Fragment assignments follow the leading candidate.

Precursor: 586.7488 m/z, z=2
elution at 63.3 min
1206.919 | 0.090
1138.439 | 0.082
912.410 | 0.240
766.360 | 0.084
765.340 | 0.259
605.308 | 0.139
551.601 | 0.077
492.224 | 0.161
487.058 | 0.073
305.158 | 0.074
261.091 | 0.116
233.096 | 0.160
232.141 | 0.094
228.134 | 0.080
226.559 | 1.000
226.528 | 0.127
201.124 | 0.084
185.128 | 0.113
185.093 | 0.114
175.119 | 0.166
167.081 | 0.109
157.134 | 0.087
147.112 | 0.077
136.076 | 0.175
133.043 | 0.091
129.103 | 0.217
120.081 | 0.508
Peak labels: y1 +R at 175.119, y2 +G at 232.141, y4 +ME at 492.224, y5 +L at 605.308, y6 +C[Carbamidomethyl] at 765.340, y7 +F at 912.410, b2 +EM at 261.091, a2 at 233.096, imm. F at 120.081, imm. C(cam) at 133.043
Proposed peptide: EMFC[Carbamidomethyl]LMEGR
Match probability: 99%
Other candidates: none
Formula: C48H77N13O15S3
Precursor mass error: +0.5 ppm
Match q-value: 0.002
Residues the ladder does not order: E1-M2, M6-E7

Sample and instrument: Protease used: trypsin. Instrument: Orbitrap Exploris 480, HCD.